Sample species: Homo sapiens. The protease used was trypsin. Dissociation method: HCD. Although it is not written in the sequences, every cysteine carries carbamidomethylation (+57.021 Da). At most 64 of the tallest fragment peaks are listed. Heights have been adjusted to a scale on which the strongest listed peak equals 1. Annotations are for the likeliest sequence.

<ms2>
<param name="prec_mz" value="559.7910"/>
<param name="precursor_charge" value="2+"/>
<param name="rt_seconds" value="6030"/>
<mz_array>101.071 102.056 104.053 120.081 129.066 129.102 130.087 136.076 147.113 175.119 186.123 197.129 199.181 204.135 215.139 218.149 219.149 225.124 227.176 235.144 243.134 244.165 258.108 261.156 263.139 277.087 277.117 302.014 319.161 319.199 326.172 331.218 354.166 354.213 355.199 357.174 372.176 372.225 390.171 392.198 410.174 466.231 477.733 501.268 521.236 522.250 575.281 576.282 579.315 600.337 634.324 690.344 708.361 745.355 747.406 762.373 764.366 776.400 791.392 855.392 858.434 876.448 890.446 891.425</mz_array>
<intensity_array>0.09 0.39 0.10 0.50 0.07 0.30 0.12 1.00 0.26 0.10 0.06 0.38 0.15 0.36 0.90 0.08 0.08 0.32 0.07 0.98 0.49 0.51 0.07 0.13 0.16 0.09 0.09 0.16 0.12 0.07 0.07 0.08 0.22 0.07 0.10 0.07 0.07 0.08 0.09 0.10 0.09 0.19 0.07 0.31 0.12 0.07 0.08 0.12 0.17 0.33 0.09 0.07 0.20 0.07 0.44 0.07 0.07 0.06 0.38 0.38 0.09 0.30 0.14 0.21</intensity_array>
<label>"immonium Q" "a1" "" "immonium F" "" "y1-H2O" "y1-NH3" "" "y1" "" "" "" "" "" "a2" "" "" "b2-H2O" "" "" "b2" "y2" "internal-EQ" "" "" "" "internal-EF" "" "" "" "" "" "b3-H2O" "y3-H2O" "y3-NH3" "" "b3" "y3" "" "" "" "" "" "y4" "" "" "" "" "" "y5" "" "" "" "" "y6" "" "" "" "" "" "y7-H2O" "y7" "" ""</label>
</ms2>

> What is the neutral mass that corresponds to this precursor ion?
From (m/z − 1.00728) × 2 we get 1117.567 Da.

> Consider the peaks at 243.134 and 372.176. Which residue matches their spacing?
gap=129.042; residue=glutamate (E); residue mass=129.043

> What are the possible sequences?
1) ELEFVEQPK (prob. 99%)
Likely co-fragmented peptide: YVM(+15.99)ELFDGK, charge 2, m/z 559.27; its peaks: y2 204.14, b2 263.14, y3 319.16, b3 410.17, y4 466.23, y5 579.32, y6 708.36, y7 855.39